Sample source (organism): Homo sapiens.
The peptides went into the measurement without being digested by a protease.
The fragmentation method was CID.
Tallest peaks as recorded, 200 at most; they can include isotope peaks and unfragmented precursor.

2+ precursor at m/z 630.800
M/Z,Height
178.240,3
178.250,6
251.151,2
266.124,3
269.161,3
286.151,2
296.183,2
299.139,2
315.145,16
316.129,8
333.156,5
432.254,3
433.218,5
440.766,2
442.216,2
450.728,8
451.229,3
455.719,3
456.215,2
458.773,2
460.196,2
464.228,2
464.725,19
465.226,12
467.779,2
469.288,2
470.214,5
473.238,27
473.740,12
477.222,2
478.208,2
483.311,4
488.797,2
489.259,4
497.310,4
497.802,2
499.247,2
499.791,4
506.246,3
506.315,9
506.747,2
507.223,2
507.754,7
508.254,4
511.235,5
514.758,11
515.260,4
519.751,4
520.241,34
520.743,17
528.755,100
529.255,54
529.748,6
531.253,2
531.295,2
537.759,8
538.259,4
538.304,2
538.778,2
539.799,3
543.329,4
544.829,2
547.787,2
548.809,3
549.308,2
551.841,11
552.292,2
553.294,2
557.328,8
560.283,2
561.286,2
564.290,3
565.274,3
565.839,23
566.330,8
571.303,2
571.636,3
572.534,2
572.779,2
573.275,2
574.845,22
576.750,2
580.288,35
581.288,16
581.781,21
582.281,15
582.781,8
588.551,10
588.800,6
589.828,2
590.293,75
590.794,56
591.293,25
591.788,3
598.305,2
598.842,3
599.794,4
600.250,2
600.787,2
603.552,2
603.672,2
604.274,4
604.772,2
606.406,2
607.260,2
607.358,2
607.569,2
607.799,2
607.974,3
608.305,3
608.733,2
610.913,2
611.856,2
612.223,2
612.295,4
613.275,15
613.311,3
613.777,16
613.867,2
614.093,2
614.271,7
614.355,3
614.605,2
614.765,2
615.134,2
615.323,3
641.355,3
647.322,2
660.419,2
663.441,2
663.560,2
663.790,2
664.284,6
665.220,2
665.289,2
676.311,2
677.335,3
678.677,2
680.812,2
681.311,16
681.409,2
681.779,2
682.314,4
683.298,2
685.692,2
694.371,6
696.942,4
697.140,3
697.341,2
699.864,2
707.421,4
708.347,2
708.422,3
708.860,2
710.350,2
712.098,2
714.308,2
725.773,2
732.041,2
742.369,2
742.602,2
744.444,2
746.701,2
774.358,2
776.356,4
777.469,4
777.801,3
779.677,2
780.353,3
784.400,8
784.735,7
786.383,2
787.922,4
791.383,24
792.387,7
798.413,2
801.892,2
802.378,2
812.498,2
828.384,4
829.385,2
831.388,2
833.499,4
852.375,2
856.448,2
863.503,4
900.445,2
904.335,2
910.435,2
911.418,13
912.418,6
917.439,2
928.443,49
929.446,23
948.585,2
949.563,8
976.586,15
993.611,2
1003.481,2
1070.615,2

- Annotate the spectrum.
  528.755: b8^2+ | 529.255: b8^2+ isotope | 928.443: b7 | 580.288: b4 | 520.241: b8-NH3^2+ | 791.383: b6 | 929.446: b7 isotope | 464.725: b7^2+ | 520.743: b8-NH3^2+ isotope | 581.288: b4 isotope | 681.311: y5 | 315.145: y2-H2O | 911.418: b7-NH3 | 465.226: b7^2+ isotope | 316.129: y2-NH3 | 792.387: b6 isotope | 664.284: y5-NH3 | 912.418: b7-NH3 isotope | 333.156: y2 | 433.218: b3 | 470.214: y3 | 682.314: y5 isotope | 828.384: y6 | 519.751: b8-H2O^2+ | 677.335: b5 | 455.719: b7-H2O^2+ | 900.445: a7 | 552.292: a4 | 665.289: y5-NH3 isotope | 910.435: b7-H2O | 477.222: int(PNHQ) | 774.358: b6-NH3 | 829.385: y6 isotope | 286.151: b2

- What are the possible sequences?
  REFFPNHQW
P(correct): 0.99

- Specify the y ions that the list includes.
  y2, y3, y5 and y6.

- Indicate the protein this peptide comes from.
  Tyrosine-protein phosphatase non-receptor type 1 (PTPN1, P18031), residues 325 to 333.

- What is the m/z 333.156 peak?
  m/z 333.156 is y2: the last 2 residues (QW), charge 1+.

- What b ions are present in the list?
  b2, b3, b4, b5, b6, b7 and b8.